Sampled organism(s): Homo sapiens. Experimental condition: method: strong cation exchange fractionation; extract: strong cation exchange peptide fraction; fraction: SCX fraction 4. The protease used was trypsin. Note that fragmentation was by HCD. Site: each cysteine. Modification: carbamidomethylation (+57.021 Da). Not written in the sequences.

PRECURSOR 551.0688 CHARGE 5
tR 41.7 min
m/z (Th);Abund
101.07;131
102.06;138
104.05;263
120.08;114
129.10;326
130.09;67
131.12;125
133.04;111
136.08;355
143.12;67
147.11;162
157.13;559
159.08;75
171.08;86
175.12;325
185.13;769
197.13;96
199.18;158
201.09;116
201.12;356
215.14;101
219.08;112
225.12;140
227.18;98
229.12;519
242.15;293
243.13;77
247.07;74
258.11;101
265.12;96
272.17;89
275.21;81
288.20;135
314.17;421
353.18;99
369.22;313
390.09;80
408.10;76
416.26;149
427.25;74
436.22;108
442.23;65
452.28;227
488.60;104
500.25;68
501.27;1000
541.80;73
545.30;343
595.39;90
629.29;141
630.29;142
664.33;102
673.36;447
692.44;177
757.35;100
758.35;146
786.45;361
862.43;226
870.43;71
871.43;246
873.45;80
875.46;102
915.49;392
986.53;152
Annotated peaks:
y1 147.11
y2 275.21
y16+++ 664.33
b2 185.13
b4 442.23
y1-H2O 129.10
y1-NH3 130.09
a2 157.13
imm(Q) 101.07
imm(E) 102.06
imm(M) 104.05
Hits:
#1 LAQESTMDMENDKQQLDEKLEKK [60%]